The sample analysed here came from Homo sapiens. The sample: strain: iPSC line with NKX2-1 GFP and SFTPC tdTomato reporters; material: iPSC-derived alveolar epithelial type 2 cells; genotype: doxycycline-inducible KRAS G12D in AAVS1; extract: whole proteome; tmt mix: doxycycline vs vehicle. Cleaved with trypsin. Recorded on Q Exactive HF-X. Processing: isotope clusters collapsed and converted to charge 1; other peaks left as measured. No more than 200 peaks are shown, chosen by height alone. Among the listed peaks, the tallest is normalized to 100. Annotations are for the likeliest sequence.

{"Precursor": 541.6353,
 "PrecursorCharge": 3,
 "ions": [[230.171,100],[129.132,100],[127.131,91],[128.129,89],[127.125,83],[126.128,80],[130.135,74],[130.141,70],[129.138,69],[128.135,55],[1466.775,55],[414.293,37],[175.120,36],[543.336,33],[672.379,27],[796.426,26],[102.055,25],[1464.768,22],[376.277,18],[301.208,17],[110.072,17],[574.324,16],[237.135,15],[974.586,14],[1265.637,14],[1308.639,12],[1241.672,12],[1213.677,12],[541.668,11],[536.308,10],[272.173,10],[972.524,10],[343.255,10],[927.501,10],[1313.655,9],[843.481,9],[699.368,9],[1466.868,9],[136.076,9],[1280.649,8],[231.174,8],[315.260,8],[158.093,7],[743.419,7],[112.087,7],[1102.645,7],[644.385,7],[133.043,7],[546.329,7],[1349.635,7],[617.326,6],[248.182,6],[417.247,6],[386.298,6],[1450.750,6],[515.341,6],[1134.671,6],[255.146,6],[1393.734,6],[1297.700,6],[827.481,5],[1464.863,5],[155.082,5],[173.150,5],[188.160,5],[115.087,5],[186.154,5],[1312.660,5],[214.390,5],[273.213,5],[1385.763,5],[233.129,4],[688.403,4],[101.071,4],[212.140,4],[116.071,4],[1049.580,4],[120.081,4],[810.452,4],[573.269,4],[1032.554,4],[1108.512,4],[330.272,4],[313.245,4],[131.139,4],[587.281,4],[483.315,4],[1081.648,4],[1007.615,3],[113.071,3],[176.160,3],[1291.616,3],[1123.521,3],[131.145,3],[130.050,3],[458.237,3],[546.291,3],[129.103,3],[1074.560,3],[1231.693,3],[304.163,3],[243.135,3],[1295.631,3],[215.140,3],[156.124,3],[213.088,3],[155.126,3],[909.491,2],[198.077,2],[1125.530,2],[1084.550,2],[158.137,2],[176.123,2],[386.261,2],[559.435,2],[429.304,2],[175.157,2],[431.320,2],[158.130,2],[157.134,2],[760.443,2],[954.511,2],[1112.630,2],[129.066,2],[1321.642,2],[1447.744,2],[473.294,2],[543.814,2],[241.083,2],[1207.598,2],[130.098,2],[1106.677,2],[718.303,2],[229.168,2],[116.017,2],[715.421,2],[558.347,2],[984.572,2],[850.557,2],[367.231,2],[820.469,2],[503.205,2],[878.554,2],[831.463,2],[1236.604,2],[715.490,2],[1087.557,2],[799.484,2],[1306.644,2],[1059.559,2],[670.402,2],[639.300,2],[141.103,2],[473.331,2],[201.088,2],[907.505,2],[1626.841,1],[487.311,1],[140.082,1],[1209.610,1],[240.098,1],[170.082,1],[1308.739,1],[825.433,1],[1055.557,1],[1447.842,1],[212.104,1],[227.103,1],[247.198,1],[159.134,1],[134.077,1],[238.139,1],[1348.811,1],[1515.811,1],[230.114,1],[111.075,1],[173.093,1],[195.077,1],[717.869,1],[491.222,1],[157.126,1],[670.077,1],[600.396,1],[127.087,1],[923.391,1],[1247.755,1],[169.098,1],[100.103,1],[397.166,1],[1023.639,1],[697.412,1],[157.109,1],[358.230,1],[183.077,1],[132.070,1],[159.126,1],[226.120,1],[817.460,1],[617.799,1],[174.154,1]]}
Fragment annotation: 376.277 is y1 +K[TMT6plex], 536.308 is y2 +C[Carbamidomethyl], 699.368 is y3 +Y, 796.426 is y4 +P, 1049.580 is y6 +PR, 1209.610 is y7 +C[Carbamidomethyl], 1280.649 is y8 +A, 343.255 is b1 +[TMT6plex]-I, 414.293 is b2 +A, 574.324 is b3 +C[Carbamidomethyl], 827.481 is b5 +PR, 1032.554 is y6-17, 810.452 is b5-17, 907.505 is b6-17, 315.260 is a1, 386.298 is a2, 546.329 is a3, 799.484 is a5, 112.087 is imm R-17, 133.043 is imm C(cam), 136.076 is imm Y, 230.171 is cleaved tag, 126.128 is tag reporter, 127.125 is tag reporter, 127.131 is tag reporter, 128.129 is tag reporter, 128.135 is tag reporter, 129.132 is tag reporter, 129.138 is tag reporter, 130.135 is tag reporter, 130.141 is tag reporter, 131.139 is tag reporter, 131.145 is tag reporter, 231.174 is cleaved tag 13C
Match: [TMT6plex]-IAC[Carbamidomethyl]PRPYC[Carbamidomethyl]K[TMT6plex] (prob. 0.99)
Modifications: a TMT 6/10/11-plex tag on the N-terminus, carbamidomethylation on C3, carbamidomethylation on C8 and a TMT 6/10/11-plex tag on K9 | Calculated mass: 1621.8838 Da | Precursor mass error: +0.1 ppm | Explained intensity: 57% | Backbone bonds with an ion: 7 of 8 | Source protein: Type 1 phosphatidylinositol 4,5-bisphosphate 4-phosphatase (PIP4P1, Q86T03) | Species: Homo sapiens | Neutral mass: 1621.884 Da | Order not shown by the fragments: P4-R5